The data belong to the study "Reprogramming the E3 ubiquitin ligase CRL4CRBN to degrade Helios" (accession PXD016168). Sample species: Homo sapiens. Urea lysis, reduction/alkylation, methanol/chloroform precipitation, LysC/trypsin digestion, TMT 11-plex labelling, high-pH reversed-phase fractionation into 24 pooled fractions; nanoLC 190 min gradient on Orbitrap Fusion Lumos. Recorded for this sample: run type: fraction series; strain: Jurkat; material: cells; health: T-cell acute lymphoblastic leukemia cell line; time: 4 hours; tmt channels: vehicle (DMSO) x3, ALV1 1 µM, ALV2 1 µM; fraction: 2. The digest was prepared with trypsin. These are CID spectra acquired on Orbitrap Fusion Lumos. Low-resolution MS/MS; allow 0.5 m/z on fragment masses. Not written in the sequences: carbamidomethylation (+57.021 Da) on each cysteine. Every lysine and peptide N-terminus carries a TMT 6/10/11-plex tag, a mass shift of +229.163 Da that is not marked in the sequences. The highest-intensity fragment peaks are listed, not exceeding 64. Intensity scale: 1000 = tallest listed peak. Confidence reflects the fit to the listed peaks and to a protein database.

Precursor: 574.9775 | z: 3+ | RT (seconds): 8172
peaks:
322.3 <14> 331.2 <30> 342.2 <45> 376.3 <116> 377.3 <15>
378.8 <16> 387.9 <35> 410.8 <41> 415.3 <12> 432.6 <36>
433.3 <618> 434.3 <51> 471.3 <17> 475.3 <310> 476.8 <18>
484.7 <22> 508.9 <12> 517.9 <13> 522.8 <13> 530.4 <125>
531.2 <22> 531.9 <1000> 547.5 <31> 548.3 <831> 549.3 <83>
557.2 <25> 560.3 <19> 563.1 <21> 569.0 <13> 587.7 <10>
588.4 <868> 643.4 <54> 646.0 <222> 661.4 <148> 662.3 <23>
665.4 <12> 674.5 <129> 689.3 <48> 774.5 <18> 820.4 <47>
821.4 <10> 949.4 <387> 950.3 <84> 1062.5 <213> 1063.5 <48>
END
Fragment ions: 331.2 y(4)^2, 376.3 y(1), 377.3 y(1) iso1, 387.9 y(5)^2, 410.8 b(5)^2, 433.3 y(2), 434.3 y(2) iso1, 475.3 b(6)^2, 530.4 y(3)-H2O, 531.2 y(3)-H2O iso1, 531.9 b(7)^2, 548.3 y(3), 549.3 y(3) iso1, 560.3 b(3), 588.4 b(8)^2, 643.4 y(4)-H2O, 646.0 b(9)^2, 661.4 y(4), 674.5 b(10)^2, 689.3 b(4), 774.5 y(5), 820.4 b(5), 821.4 b(5) iso1, 949.4 b(6), 950.3 b(6) iso1, 1062.5 b(7), 1063.5 b(7) iso1
Sequence: GICEMELLDGK [99%]
Mods: only the fixed ones
Elemental formula: C68[13C]8H129N15[15N]2O23S2
Mass error: +0.5 ppm
Intensity explained: 94%
From protein: Condensin complex subunit 1 (NCAPD2, Q15021)
Residues: 998-1008
Species: Homo sapiens
Observed mass: 1721.911 Da
Residues whose order the peaks leave open: G1-C3